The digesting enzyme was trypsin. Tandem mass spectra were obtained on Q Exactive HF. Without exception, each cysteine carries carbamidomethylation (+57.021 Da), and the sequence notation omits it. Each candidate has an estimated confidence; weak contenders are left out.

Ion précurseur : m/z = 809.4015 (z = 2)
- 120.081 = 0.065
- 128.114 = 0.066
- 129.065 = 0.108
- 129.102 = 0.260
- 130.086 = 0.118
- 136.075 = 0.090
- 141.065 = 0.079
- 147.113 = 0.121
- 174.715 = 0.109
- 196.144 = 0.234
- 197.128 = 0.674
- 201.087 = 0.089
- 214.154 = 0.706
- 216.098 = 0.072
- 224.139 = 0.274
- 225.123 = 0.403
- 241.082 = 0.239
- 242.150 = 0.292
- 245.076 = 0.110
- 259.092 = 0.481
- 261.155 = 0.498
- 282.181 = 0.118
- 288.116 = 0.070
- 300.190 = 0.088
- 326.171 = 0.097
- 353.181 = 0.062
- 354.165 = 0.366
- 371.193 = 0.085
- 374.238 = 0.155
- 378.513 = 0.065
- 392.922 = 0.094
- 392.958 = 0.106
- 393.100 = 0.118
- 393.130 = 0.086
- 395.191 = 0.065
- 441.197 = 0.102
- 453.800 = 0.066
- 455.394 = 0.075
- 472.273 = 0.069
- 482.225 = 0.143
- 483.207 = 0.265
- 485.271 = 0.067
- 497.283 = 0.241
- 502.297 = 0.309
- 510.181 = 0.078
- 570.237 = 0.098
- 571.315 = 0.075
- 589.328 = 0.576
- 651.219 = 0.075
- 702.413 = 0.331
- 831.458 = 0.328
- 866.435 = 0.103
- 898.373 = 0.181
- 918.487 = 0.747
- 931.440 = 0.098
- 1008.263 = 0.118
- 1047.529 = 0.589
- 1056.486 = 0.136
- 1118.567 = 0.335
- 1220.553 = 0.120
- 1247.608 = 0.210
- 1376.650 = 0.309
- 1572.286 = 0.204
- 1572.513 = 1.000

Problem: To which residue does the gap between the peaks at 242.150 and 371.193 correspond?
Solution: The gap comes to 129.043. The residue that fits is glutamate (E), residue mass 129.043.

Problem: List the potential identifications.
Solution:
1) QLEEAESQ[Deamidated]LSQLNK: secure, 99%

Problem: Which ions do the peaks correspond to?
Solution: 147.113 y1, 261.155 y2, 374.238 y3, 502.297 y4, 589.328 y5, 702.413 y6, 831.458 y7, 918.487 y8, 1047.529 y9, 1118.567 y10, 1247.608 y11, 1376.650 y12, 242.150 b2, 371.193 b3, 129.102 y1-H2O, 130.086 y1-NH3, 485.271 y4-NH3, 571.315 y5-H2O, 224.139 b2-H2O, 225.123 b2-NH3, 353.181 b3-H2O, 354.165 b3-NH3, 482.225 b4-H2O, 483.207 b4-NH3, 898.373 b8-H2O, 214.154 a2, 201.087 internal EA, 216.098 internal SQ, 241.082 internal EE-H2O, 259.092 internal EE, 288.116 internal AES

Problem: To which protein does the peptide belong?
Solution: Paramyosin (A0A3Q0KIP4), residues 1276 to 1289 (not unique: other genes encoding it, 3).

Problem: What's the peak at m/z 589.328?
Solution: m/z 589.328 is labelled y5, which refers to the last 5 residues (SQLNK), charge 1+.

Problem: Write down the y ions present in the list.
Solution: y1, y2, y3, y4, y5, y6, y7, y8, y9, y10, y11 and y12.

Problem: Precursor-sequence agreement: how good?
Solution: Calculation gives m/z 809.4019, hence an error of -0.6 ppm.